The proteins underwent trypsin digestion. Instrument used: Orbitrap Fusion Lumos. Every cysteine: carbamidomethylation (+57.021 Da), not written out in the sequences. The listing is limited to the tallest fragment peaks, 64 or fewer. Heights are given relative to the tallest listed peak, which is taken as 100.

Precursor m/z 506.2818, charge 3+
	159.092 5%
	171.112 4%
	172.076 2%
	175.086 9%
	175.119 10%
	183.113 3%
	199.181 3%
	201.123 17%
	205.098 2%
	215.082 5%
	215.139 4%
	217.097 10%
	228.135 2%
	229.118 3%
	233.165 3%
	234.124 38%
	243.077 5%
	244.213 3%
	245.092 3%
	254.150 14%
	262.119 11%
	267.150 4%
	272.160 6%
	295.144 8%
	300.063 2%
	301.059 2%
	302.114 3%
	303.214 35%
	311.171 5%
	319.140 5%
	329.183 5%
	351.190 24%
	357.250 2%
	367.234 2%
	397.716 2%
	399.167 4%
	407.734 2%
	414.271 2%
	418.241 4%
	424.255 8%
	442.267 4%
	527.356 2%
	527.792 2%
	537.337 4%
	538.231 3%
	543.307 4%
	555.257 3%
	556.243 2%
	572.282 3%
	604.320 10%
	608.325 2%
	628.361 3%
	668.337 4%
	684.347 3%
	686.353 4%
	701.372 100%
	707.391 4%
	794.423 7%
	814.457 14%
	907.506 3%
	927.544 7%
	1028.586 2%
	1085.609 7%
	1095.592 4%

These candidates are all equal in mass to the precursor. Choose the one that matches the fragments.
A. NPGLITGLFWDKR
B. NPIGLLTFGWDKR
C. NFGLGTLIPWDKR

The peptide is NFGLGTLIPWDKR (C).

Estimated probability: 99%
Assignments: 175.119 (y1+) | 303.214 (y2+) | 418.241 (y3+) | 604.320 (y4+) | 701.372 (y5+) | 351.190 (y5++) | 814.457 (y6+) | 407.734 (y6++) | 927.544 (y7+) | 1028.586 (y8+) | 1085.609 (y9+) | 543.307 (y9++) | 628.361 (y11++) | 262.119 (b2+) | 319.140 (b3+) | 684.347 (y5-NH3+) | 245.092 (b2-NH3+) | 302.114 (b3-NH3+) | 572.282 (b6-H2O+) | 686.353 (b7-NH3+) | 234.124 (a2+) | 171.112 (internal-GL) | 205.098 (internal-FG) | 215.139 (internal-TL) | 228.135 (internal-GLG) | 254.150 (internal-LGT-H2O) | 272.160 (internal-LGT) | 329.183 (internal-GLGT) | 399.167 (internal-PWD) | 159.092 (Imm-W)